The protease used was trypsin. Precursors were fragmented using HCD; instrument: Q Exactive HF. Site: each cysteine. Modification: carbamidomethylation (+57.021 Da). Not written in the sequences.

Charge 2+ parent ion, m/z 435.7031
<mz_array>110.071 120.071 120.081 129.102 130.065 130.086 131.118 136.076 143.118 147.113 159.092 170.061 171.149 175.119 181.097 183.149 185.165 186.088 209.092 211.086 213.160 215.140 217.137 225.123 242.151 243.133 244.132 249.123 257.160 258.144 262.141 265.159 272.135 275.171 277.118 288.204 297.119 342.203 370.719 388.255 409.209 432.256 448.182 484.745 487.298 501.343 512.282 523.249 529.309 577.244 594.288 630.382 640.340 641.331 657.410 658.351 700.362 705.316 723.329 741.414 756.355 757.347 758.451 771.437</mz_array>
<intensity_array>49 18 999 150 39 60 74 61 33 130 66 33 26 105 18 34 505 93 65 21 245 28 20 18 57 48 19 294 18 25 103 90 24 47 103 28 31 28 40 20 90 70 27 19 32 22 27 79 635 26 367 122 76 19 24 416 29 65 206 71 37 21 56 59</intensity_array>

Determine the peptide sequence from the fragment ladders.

The precursor appears at m/z 435.7031 with charge 2+; its neutral mass is 869.392 Da.

For the y series, read from the C-terminus and start from water plus a proton (19.018):
y1 147.113: +128.095 = K
y2 262.141: +115.028 = D
y3 409.209: +147.068 = F
y4 523.249: +114.040 = N
y5 594.288: +71.039 = A
y6 723.329: +129.041 = E
MH+ - last y ion: 147.07 = F

FEANFDK, calculated mass 869.392 Da, is the peptide that was matched.

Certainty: firm
Peak identities: 120.08 imm. F; 594.29 y5; 249.12 a2; 723.33 y6; 129.10 y1-H2O; 147.11 y1; 262.14 y2; 277.12 b2; 409.21 y3; 523.25 y4; 705.32 y6-H2O; 130.09 y1-NH3; 448.18 int. ANFD; 244.13 y2-H2O